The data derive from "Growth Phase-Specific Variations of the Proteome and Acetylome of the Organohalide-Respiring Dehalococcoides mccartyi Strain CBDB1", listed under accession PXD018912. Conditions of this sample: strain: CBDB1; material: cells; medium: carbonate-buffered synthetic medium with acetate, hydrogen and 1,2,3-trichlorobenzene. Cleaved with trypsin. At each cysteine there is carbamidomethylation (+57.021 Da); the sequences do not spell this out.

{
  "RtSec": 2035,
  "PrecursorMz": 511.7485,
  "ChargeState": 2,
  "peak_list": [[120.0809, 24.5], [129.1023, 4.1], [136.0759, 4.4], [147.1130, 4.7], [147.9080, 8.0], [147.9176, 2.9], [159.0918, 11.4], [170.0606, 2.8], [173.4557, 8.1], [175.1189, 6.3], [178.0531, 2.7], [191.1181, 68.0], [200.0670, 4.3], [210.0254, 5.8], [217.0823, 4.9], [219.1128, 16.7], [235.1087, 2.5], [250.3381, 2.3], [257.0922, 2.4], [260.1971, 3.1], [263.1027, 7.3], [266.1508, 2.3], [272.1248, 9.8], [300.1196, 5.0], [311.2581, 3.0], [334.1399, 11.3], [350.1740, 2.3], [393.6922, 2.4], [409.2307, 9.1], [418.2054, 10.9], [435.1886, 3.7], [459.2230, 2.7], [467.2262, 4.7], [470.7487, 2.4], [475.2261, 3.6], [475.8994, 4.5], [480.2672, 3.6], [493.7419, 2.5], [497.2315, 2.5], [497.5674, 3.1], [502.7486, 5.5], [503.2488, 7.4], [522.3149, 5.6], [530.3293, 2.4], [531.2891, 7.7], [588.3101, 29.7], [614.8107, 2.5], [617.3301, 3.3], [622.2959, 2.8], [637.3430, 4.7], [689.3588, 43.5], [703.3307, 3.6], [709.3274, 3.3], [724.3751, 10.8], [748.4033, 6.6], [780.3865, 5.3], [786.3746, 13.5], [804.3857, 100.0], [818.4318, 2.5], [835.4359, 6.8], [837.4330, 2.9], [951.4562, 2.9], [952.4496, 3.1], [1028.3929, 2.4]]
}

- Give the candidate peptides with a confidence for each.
  1) AFDTGINER (0.99)

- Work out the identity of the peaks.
  immonium F = 120.0809; y1 = 175.1189; a2 = 191.1181; DT internal = 217.0823; b2 = 219.1128; FD-CO internal = 235.1087; FD internal = 263.1027; y4²⁺ = 266.1508; b3 = 334.1399; y7-H2O²⁺ = 393.6922; y3 = 418.2054; b4 = 435.1886; y8-H2O²⁺ = 467.2262; prec-H2O²⁺ = 502.7486; y4 = 531.2891; y5 = 588.3101; y6 = 689.3588; y7-H2O = 786.3746; y7 = 804.3857; y8 = 951.4562

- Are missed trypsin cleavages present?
  Zero.

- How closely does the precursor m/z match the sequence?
  The computed m/z is 511.7487; the error is therefore -0.4 ppm.

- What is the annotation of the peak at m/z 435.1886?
  The ion b4 accounts for m/z 435.1886: the first 4 residues (AFDT), charge 1+.